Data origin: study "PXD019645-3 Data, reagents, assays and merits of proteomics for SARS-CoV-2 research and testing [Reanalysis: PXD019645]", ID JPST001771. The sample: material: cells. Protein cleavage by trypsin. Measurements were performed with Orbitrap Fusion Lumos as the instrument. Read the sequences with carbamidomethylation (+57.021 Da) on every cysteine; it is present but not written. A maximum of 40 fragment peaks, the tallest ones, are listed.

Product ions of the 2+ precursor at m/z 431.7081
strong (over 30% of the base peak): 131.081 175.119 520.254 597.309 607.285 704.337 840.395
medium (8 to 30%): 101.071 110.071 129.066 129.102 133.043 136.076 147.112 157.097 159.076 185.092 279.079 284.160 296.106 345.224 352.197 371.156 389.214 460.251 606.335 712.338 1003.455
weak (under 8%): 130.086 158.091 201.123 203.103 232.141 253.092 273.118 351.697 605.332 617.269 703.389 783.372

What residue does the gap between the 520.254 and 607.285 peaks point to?
The spacing of 87.031 matches serine (S), whose residue mass is 87.032.

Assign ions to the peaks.
131.081	a2
157.097	PS-CO internal
158.091	y1-NH3
159.076	b2
175.119	y1
185.092	PS internal
273.118	y2-NH3
389.214	y3
520.254	y4
607.285	y5
704.337	y6

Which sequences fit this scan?
1) SAPSMVDR	98%

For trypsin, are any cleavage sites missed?
It has none.

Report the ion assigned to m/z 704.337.
Peak at m/z 704.337, assigned y6: the last 6 residues (PSMVDR), charge 1+.